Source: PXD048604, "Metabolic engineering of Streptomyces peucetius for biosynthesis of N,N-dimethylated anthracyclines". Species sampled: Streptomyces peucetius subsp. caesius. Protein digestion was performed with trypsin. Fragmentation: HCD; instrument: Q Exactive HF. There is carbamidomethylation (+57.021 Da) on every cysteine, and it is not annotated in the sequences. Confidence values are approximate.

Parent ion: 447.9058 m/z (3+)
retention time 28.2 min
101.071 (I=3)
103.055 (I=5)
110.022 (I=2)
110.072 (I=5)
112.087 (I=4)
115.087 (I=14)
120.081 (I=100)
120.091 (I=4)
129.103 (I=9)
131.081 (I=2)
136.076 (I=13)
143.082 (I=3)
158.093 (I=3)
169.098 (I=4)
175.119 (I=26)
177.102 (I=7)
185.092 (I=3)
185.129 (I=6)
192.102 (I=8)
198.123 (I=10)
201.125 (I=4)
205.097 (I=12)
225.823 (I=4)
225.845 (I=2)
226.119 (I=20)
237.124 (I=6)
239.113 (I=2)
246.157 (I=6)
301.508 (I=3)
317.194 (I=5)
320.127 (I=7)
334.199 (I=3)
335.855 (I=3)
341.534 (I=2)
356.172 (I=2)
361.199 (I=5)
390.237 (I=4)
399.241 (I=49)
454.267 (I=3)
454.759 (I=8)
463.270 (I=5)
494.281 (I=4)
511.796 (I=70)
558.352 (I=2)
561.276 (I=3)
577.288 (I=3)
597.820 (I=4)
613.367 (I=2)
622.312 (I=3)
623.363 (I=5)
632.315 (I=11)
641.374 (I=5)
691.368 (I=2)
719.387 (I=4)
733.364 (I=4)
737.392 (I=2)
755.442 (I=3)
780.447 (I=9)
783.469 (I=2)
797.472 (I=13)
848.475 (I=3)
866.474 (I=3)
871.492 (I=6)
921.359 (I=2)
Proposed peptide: FGDPQPAAGLGRR
Probability correct: 99%
Formula: C58H92N20O17 | Mass error: +0.5 ppm | Backbone bonds with an ion: 7 of 12 | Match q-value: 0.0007 | Precursor neutral mass: 1340.696 Da
Marked peaks: Imm-F 120.081, y10++ 511.796, y8++ 399.241, y1 175.119, internal PQ 226.119, internal AA-CO 115.087, y8 797.472, b2 205.097, internal PQ-CO 198.123, y8-NH3 780.447, y9-NH3++ 454.759, b3 320.127, a2 177.102, y9++ 463.270, internal PA 169.098, y12++ 597.820, Imm-R-NH3 112.087, Imm-Q 101.071, internal AA 143.082, y1-NH3 158.093, y10+++ 341.534, y5 558.352